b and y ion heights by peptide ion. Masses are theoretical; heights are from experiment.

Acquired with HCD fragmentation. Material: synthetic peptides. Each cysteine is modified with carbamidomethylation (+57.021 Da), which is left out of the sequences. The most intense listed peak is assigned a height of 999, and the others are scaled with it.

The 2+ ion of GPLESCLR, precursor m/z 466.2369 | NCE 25
155.081	589	b2
175.119	60	y1
268.166	230	b3
288.203	30	y2
389.200	30	y6^2+
397.208	130	b4
437.726	340	y7^2+
448.234	100	y3
484.240	10	b5
535.266	689	y4
664.308	999	y5
777.392	649	y6

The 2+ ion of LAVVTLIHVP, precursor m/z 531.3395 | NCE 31
116.071	140	y1
185.128	999	b2
215.139	230	y2
284.197	480	b3
352.198	240	y3
383.265	60	b4
465.282	360	y4
578.366	90	y5
597.397	40	b6
679.414	290	y6
778.482	190	y7
847.540	80	b8
877.551	70	y8
948.588	40	y9

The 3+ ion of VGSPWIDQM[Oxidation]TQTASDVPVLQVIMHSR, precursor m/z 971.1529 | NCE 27
157.097	95	b2
175.119	95	y1
244.129	143	b3
262.151	95	y2
399.210	143	y3
492.276	95	y8^2+
527.261	190	b5
530.250	143	y4
590.337	856	y10^2+
639.871	143	y11^2+
640.345	333	b6
643.334	190	y5
740.901	48	y13^2+
742.403	238	y6
755.372	48	b7
870.461	190	y7
941.496	95	y17^2+
983.545	190	y8
1015.014	95	y18^2+
1030.466	48	b9
1079.043	95	y19^2+
1082.614	48	y9
1136.557	333	y20^2+
1179.667	999	y10
1193.099	143	y21^2+
1286.138	95	y22^2+
1334.665	48	y23^2+
1633.716	48	b15
1732.785	48	b16

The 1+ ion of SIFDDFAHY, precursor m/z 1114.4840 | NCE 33
201.123	130	b2
319.140	999	y2
348.192	50	b3
390.177	210	y3
463.219	60	b4
537.246	100	y4
578.246	120	b5
652.273	100	y5
725.314	70	b6
767.299	60	y6
796.351	50	b7
914.368	80	y7
933.410	90	b8